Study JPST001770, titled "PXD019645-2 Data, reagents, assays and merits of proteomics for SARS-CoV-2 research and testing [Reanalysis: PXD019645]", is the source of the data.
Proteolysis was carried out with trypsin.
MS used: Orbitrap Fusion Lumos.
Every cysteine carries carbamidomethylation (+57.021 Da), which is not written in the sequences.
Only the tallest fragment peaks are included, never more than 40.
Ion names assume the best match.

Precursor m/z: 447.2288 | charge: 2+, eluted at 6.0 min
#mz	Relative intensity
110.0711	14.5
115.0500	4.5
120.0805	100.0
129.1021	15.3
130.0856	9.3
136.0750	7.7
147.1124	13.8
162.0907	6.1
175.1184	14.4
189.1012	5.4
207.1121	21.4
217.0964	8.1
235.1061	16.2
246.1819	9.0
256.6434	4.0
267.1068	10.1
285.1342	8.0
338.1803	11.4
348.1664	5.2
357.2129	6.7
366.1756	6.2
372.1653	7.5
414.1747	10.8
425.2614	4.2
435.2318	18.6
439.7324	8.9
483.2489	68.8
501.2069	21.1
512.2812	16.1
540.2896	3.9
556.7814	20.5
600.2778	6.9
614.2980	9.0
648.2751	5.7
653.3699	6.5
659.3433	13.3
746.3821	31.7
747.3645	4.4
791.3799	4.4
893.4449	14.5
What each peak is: 147.1124 = y1 +K, 246.1819 = y2 +V, 512.2812 = y4 +HE, 256.6434 = y4^2, 659.3433 = y5 +F, 746.3821 = y6 +S, 235.1061 = b2 +FS, 648.2751 = b5 +FHE, 129.1021 = y1-18, 130.0856 = y1-17, 357.2129 = y3-18, 217.0964 = b2-18, 207.1121 = a2, 893.4449 = p, 267.1068 = int. HE, 285.1342 = int. FH, 348.1664 = int. HEV-18, 366.1756 = int. HEV, 372.1653 = int. SFH, 414.1747 = int. FHE, 501.2069 = int. SFHE, 110.0711 = imm(H), 120.0805 = imm(F)
Interpretation: FSFHEVK, 99%
Chemical formula: C43H60N10O11
Mass error: -1.4 ppm
Intensity explained: 64%